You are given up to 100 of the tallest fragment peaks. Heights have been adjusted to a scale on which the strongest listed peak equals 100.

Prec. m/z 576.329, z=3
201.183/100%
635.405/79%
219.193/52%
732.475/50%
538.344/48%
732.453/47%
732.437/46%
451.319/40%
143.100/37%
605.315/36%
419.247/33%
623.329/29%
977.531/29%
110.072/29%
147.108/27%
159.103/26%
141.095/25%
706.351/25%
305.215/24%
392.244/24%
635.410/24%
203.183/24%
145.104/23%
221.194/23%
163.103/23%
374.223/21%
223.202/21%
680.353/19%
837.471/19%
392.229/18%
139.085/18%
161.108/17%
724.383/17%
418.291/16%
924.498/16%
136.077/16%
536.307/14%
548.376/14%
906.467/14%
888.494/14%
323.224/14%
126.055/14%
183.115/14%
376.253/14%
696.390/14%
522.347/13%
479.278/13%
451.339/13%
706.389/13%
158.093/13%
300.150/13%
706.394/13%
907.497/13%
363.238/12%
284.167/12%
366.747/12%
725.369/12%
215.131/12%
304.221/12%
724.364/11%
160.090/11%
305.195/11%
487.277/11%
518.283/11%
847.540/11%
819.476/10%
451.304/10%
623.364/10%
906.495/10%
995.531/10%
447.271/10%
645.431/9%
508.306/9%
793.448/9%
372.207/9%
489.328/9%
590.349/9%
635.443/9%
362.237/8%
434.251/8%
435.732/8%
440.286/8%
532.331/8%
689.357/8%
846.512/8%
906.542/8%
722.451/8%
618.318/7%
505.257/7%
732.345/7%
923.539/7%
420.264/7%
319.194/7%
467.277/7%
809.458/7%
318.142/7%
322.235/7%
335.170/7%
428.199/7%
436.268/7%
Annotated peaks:
y1 451.319
y2 538.344
y3 635.405
y4 732.453
b1 392.244
b2 479.278
b3 536.307
b4 623.329
b5 724.383
b6 837.471
b7 924.498
b8 995.531
b3-H2O 518.283
b4-H2O 605.315
b7-H2O 906.495
b8-H2O 977.531
a3 508.306
intact tag 305.215
ID: [+304.2054]-SSGSTLSAPPSK[+304.2054] - confident, 99%
PTMs: an iTRAQ 8-plex tag on the N-terminus and an iTRAQ 8-plex tag on K12; Formula: C60[13C]14H127N19[15N]2O25; Monoisotopic mass: 1725.9722 Da; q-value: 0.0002; Protein match: TCP domain-containing protein (Ahy_B04g069250, A0A444ZC14); Species: Arachis hypogaea; Measured neutral mass: 1725.965 Da

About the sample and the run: organism=Arachis hypogaea. Cleavage enzyme: trypsin. Spectra from TripleTOF 5600.